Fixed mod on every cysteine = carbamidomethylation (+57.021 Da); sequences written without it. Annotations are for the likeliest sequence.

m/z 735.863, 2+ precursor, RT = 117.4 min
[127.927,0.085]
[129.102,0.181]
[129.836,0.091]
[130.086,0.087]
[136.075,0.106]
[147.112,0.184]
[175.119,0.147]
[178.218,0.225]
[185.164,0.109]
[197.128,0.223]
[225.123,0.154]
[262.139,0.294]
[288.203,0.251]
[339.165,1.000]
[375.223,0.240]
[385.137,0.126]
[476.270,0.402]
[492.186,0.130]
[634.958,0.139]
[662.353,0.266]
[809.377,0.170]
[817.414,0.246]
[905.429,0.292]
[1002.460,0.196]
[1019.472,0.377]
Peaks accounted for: 147.112 y1, 262.139 y2, 375.223 y3, 476.270 y4, 662.353 y5, 905.429 y7, 1019.472 y8, 225.123 b2, 339.165 b3, 809.377 b7, 129.102 y1-H2O, 130.086 y1-NH3, 1002.460 y8-NH3, 197.128 a2
Assignment: [-17.0265]-QLNLNNEWTLDK
How sure: 99%
Calculated monoisotopic mass: 1469.7151 Da | Backbone bonds with an ion: 9 of 11 | Protein: Volume-regulated anion channel subunit LRRC8A (LRRC8A, Q8IWT6) | Residues: 404-415 | Observed mass: 1469.711 Da | Order not shown by the fragments: Q1-L2, N6-E7

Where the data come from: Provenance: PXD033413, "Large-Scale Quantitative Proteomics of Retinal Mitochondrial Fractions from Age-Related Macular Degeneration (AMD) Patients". Taxonomy: Homo sapiens. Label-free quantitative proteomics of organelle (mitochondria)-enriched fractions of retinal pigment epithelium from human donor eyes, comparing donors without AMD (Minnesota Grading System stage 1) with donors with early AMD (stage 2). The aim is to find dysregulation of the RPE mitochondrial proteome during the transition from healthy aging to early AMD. Digestion: trypsin. Mass spectrometer: Orbitrap Fusion Lumos.